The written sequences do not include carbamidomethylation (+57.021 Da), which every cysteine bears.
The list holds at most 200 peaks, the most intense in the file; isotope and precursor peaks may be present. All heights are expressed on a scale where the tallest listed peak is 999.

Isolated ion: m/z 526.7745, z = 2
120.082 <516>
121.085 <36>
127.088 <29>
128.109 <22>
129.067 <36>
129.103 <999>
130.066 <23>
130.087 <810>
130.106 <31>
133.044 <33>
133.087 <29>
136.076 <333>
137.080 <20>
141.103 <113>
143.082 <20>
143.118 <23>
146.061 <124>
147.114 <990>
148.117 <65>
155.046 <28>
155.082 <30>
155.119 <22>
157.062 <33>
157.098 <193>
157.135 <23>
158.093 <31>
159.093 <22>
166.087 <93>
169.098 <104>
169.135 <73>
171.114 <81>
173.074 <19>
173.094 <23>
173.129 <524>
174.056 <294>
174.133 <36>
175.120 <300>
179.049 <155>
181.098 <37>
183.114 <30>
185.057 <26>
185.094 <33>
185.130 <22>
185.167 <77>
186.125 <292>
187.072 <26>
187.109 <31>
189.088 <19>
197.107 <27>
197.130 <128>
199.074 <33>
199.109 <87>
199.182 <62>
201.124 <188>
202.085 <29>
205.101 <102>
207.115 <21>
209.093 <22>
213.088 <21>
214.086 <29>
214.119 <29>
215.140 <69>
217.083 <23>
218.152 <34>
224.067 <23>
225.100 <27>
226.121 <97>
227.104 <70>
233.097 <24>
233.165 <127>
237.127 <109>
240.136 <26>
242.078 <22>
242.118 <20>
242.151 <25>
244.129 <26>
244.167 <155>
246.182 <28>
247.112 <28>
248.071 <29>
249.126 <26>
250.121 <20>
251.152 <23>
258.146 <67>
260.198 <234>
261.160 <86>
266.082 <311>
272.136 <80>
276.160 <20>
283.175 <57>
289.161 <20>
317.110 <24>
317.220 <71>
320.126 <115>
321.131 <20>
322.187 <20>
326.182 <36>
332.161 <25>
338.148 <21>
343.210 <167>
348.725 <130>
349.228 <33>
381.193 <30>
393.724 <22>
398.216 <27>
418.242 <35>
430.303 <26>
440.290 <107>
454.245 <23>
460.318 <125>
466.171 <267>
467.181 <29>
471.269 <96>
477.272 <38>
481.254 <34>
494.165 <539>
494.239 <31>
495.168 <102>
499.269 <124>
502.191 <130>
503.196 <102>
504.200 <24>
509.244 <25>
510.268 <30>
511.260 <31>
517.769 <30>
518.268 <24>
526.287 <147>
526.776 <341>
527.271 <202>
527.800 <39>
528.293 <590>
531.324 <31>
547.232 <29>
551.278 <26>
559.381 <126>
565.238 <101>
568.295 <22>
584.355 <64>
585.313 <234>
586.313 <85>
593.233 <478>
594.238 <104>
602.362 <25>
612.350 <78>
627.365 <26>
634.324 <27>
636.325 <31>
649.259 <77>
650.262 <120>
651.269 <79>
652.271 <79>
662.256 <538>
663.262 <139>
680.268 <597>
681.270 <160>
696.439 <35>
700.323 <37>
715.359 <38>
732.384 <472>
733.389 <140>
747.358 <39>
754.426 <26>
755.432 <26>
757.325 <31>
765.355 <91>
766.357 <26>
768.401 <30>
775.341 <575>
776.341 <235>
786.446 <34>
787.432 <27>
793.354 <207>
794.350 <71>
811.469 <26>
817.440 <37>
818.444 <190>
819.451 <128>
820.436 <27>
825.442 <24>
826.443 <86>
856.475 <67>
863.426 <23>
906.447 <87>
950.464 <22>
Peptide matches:
1) GN(-nh3)SDHVSIIK - low
Fragment assignments: 147.114 [y1], 260.198 [y2], 460.318 [y4], 559.381 [y5], 696.439 [y6], 348.725 [y6²⁺], 811.469 [y7], 155.046 [b2], 242.078 [b3], 494.165 [b5], 593.233 [b6], 680.268 [b7], 793.354 [b8], 906.447 [b9], 129.103 [y1-H2O], 130.087 [y1-NH3], 224.067 [b3-H2O], 662.256 [b7-H2O], 775.341 [b8-H2O], 214.086 [a3], 466.171 [a5], 565.238 [a6], 652.271 [a7], 765.355 [a8], 517.769 [precursor-H2O²⁺], 526.776 [precursor²⁺], 130.106 [y1-H2O isotope], 148.117 [y1 isotope], 349.228 [y6²⁺ isotope], 495.168 [b5 isotope], 518.268 [precursor-H2O²⁺ isotope], 594.238 [b6 isotope], 663.262 [b7-H2O isotope], 681.270 [b7 isotope], 766.357 [a8 isotope], 776.341 [b8-H2O isotope]

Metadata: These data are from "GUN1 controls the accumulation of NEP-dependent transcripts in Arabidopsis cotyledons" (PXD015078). The biological material was derived from Arabidopsis thaliana. Sample conditions: strain: Col-0; genotype: wild type; material: seedlings (cotyledons); treatment: lincomycin; time: 6 days after sowing; extract: soluble protein fraction. Proteolytic enzyme: trypsin. The mass spectrometer used for acquisition was Q Exactive.